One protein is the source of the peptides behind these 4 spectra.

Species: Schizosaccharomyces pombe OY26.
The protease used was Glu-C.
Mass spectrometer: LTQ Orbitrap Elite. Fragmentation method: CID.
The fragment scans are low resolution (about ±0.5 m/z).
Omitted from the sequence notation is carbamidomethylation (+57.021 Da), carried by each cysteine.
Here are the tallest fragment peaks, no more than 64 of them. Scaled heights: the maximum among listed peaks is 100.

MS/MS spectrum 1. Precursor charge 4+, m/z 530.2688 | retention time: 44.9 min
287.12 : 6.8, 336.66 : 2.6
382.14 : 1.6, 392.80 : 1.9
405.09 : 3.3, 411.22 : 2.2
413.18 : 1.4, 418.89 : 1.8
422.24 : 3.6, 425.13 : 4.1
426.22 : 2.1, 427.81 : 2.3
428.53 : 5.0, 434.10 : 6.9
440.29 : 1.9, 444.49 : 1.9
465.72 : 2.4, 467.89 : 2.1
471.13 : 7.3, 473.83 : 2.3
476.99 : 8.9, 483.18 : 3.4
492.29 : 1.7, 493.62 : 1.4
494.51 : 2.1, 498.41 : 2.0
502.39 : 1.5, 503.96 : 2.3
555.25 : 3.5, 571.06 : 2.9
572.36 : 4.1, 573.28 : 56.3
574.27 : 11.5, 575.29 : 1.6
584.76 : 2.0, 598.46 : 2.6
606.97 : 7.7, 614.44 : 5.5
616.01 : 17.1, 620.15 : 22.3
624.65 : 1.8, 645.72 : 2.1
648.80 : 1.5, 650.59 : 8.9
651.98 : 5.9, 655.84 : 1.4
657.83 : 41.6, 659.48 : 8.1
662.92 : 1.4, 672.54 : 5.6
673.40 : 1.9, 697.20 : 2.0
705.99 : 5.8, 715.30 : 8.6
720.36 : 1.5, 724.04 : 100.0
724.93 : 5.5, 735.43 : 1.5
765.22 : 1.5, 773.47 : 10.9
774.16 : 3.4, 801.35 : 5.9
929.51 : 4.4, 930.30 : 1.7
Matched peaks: 573.28 y5 | 672.54 y6 +V | 801.35 y7 +E | 572.36 b10++ | 616.01 b11++ +S | 659.48 b12++ +S | 724.04 b13++ +E | 773.47 b14++ +V | 657.83 b18+++ | 555.25 y5-H2O | 650.59 b12-H2O++ | 715.30 b13-NH3++ or b13-H2O++ | 574.27 y5 13C | 673.40 y6 13C
Leading candidate: IKDISSKQENSSEVPKAEE
Assignment confidence: 0.99

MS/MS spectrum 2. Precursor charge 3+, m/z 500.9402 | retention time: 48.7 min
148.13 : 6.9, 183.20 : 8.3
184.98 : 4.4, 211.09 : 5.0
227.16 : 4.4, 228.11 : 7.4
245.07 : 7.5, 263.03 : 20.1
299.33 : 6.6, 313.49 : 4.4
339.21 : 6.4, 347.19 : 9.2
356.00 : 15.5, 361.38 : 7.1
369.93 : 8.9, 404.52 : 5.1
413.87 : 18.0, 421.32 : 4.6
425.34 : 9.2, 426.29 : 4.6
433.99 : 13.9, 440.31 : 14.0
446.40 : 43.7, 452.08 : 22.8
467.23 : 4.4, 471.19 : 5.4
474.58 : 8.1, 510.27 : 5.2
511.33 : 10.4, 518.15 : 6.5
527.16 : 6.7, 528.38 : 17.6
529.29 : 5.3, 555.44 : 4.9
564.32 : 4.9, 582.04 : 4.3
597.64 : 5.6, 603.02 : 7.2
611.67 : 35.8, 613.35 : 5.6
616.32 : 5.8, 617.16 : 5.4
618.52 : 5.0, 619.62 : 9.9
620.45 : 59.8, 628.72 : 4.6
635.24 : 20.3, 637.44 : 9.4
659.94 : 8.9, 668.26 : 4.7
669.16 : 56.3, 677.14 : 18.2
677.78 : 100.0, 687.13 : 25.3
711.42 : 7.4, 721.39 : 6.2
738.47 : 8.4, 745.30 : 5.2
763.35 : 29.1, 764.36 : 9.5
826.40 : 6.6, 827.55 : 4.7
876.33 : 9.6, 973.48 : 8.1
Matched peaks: 148.13 y1 +E | 263.03 y2 +D | 635.24 y5 +WGE | 763.35 y6 +K | 876.33 y7 +L | 973.48 y8 +P | 637.44 y11++ +KTA | 687.13 y12++ +V | 228.11 b2 +KV | 528.38 b5 +KTA | 738.47 b7 +PL | 369.93 b7++ | 433.99 b8++ +K | 555.44 b10++ +WG | 413.87 b11+++ +E | 677.78 b12++ +D | 452.08 b12+++ | 245.07 y2-H2O | 745.30 y6-H2O | 211.09 b2-NH3 | 339.21 b3-NH3 | 440.31 b4-NH3 | 510.27 b5-H2O | 511.33 b5-NH3 | 721.39 b7-NH3 | 529.29 b5 13C | 764.36 y6 13C
Leading candidate: KVKTAPLKWGEDE
Assignment confidence: 0.99

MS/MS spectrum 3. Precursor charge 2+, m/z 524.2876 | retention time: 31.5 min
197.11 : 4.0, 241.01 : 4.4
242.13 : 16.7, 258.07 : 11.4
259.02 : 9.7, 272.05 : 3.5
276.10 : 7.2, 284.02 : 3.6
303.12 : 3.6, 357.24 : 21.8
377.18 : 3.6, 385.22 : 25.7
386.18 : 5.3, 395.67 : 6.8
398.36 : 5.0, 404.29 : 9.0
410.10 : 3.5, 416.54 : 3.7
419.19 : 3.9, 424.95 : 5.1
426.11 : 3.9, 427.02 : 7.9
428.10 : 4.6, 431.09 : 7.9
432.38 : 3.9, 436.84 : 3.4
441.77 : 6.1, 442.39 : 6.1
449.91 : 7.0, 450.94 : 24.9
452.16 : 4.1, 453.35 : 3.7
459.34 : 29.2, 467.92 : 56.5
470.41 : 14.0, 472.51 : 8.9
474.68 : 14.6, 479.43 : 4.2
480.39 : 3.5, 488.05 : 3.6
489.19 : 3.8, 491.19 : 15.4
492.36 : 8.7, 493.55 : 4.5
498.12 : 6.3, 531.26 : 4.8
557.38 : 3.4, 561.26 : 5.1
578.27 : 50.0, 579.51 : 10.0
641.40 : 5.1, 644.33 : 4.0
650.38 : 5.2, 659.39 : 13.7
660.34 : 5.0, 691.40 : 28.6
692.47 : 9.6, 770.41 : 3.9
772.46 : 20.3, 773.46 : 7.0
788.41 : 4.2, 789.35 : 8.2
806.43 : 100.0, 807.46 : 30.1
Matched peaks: 276.10 y2 +QE | 404.29 y3 +K | 491.19 y4 +S | 578.27 y5 +S | 691.40 y6 +I | 806.43 y7 +D | 467.92 y8++ +K | 242.13 b2 +IK | 357.24 b3 +D | 470.41 b4 +I | 557.38 b5 +S | 644.33 b6 +S | 772.46 b7 +K | 450.94 b8++ +Q | 258.07 y2-H2O | 561.26 y5-NH3 | 788.41 y7-H2O | 789.35 y7-NH3 | 692.47 y6 13C | 773.46 b7 13C | 807.46 y7 13C
Leading candidate: IKDISSKQE
Assignment confidence: 0.99

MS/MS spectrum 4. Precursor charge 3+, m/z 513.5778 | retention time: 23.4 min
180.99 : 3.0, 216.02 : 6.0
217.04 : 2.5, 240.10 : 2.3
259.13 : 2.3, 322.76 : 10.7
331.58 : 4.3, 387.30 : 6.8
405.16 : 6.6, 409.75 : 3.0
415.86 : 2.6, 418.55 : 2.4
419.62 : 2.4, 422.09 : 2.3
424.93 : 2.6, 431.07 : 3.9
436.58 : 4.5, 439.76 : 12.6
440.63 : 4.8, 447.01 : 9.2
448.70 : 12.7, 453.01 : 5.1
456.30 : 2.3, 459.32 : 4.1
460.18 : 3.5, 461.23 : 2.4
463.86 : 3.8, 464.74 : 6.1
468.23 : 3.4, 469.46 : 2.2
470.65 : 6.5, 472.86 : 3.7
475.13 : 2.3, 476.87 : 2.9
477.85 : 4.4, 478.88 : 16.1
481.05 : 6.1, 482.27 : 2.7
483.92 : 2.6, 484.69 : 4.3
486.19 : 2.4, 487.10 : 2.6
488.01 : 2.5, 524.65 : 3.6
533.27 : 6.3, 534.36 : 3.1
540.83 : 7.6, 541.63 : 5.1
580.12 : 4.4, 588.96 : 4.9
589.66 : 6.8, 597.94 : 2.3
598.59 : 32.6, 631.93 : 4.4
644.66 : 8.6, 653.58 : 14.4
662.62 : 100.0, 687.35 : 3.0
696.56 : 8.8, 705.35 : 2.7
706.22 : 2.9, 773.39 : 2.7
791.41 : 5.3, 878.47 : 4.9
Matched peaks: 405.16 y3 +KEE | 533.27 y4 +K | 791.41 y6 +EE | 878.47 y7 +S | 598.59 y10++ +DTT | 662.62 y11++ +K | 216.02 b2 +SQ | 459.32 b4 +KD | 696.56 b12++ | 653.58 y11-H2O++
Leading candidate: SQKDTTSEEKKEE
Assignment confidence: 0.99

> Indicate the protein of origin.
La protein homolog (sla1, P87058).

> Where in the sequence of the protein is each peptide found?
IKDISSKQE (10-18), IKDISSKQENSSEVPKAEE (10-28), SQKDTTSEEKKEE (35-47), KVKTAPLKWGEDE (216-228).

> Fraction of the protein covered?
15%, that is 45 of 298 residues.